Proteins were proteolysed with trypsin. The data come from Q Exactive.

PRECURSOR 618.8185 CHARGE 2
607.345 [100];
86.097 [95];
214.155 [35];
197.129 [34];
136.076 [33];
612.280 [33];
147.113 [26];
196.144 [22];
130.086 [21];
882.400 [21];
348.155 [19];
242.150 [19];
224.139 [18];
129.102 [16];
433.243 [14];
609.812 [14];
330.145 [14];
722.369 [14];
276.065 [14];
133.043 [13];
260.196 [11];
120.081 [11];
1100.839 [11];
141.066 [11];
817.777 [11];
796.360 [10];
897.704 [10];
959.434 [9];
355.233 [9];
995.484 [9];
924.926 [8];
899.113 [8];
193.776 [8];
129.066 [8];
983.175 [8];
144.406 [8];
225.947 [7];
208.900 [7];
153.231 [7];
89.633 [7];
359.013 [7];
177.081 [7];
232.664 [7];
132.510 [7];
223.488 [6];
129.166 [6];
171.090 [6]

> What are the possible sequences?
QLIC[+57.0215]DPSYIK
ID confidence: firm, 99%
Competing matches: n/a

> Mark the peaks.
607.345 [y5]; 86.097 [L/I immonium]; 214.155 [a2]; 136.076 [Y immonium]; 612.280 [b5-H2O]; 147.113 [y1]; 130.086 [y1-NH3]; 882.400 [y7]; 348.155 [internal PSY]; 242.150 [b2]; 224.139 [b2-H2O]; 129.102 [y1-H2O]; 609.812 [prec-H2O++]; 330.145 [internal PSY-H2O]; 722.369 [y6]; 276.065 [internal C[+57.0215]D]; 133.043 [C(cam) immonium]; 260.196 [y2]; 796.360 [b7-H2O]; 959.434 [b8-H2O]; 355.233 [b3]; 995.484 [y8]